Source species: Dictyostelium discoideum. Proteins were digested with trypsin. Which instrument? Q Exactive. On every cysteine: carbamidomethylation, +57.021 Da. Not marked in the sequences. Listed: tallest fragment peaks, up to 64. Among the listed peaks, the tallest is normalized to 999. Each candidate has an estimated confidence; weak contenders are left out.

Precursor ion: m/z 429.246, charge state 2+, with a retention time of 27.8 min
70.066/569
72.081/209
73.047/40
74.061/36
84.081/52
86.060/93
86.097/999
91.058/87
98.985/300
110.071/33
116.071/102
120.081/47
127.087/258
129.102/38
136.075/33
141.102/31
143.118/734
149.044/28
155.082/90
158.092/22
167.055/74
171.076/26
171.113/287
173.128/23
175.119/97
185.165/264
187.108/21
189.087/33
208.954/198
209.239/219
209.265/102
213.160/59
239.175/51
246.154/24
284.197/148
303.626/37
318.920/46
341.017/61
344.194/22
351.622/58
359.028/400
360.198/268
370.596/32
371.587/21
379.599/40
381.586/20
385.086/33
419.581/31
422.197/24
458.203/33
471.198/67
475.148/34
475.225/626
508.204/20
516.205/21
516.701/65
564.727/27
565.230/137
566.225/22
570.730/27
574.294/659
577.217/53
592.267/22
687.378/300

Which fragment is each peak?
y1	175.119
y2	246.154
y3	360.198
y4	475.225
y5	574.294
y6	687.378
y6^2	344.194
b2	171.113
b3	284.197
y1-NH3	158.092
y4-NH3	458.203
a2	143.118
LV-CO internal	185.165
LV internal	213.160
Imm-V	72.081
Imm-L/I	86.097

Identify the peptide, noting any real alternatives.
- GLLVDNAR: very high

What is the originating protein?
Beta-hexosaminidase subunit A2 (hexa2, Q54SC9), residues 167 to 174.